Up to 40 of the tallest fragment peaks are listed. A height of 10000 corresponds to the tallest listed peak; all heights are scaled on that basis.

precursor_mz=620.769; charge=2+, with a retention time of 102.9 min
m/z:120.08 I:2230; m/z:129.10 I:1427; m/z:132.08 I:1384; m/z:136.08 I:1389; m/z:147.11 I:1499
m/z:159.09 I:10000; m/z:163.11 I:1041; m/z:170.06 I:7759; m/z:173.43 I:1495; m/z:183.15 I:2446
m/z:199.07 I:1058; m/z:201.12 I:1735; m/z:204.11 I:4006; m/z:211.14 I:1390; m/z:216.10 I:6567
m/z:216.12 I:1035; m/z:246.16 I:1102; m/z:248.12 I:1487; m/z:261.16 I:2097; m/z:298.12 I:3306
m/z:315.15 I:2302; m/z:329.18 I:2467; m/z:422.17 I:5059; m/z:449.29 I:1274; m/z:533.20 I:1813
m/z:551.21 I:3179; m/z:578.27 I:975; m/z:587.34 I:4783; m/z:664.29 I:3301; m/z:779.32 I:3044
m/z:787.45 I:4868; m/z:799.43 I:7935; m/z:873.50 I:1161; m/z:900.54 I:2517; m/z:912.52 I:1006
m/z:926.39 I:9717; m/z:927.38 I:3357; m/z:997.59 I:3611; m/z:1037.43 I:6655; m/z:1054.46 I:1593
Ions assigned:
147.11  y1
422.17  y3
551.21  y4
664.29  y5
779.32  y6
926.39  y7
1054.46  y8
315.15  b2
129.10  y1-H2O
533.20  y4-H2O
1037.43  y8-NH3
298.12  b2-NH3
120.08  F immonium
159.09  W immonium
Rank 1: WQFDIEC(+57.02)DK
Confidence in the match: 99%
Elemental formula: C55H77N13O18S
Share of listed intensity explained: 44%
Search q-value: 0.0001
From protein: Mitotic spindle assembly checkpoint protein MAD2A (MAD2L1, Q13257)
Likely co-fragmented peptide: NEPLSLPELTK (2+, m/z 620.84): y5 587.34, y7 787.45, y8 900.54, y9 997.59

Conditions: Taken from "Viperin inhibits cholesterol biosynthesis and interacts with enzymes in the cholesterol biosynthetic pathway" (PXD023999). Sample from Homo sapiens. The proteins were cleaved with trypsin. How were the spectra acquired? On Orbitrap Fusion, using HCD.